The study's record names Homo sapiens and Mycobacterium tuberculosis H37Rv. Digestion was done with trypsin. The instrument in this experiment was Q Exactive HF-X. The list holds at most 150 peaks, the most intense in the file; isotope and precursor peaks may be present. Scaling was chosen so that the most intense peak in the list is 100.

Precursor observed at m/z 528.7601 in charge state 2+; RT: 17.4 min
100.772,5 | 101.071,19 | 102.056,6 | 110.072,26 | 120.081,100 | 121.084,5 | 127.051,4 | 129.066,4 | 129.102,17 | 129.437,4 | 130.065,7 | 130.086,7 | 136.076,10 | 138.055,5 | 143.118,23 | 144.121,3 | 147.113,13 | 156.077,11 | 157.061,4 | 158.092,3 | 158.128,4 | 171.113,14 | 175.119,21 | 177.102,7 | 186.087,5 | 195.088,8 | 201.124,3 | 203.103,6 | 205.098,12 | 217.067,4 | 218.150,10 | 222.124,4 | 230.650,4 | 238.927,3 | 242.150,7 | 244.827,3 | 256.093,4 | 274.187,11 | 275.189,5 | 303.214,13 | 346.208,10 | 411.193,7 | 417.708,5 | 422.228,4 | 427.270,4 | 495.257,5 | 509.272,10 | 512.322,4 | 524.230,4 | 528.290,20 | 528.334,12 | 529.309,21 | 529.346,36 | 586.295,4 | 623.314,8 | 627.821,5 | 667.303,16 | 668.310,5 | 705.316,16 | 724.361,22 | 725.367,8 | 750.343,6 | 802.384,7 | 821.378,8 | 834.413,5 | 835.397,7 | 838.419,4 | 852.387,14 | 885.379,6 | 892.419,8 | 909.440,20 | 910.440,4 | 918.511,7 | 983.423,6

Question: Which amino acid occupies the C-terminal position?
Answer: Residue: lysine (K).

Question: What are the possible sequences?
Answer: FGQTNYGAAK, probability 0.99

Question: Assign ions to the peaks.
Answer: immonium Q (101.071); immonium F (120.081); immonium F 13C (121.084); GA internal (129.066); y1-H2O (129.102); y1-NH3 (130.086); immonium Y (136.076); y1 (147.113); GQ-CO internal (158.092); a2 (177.102); GQ internal (186.087); y2-NH3 (201.124); b2 (205.098); y2 (218.150); y4 (346.208); y8-H2O^2 (417.708); y5 (509.272); y6 (623.314); y7 (724.361); y7 13C (725.367); y8-H2O (834.413); y8-NH3 (835.397); y9-NH3 (892.419); y9 (909.440); y9 13C (910.440)

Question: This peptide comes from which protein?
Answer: Putative short-chain type dehydrogenase/reductase Rv0148 (Rv0148, P96825, Mycobacterium tuberculosis), residues 159 to 168.

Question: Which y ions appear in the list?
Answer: y1, y2, y4, y5, y6, y7 and y9.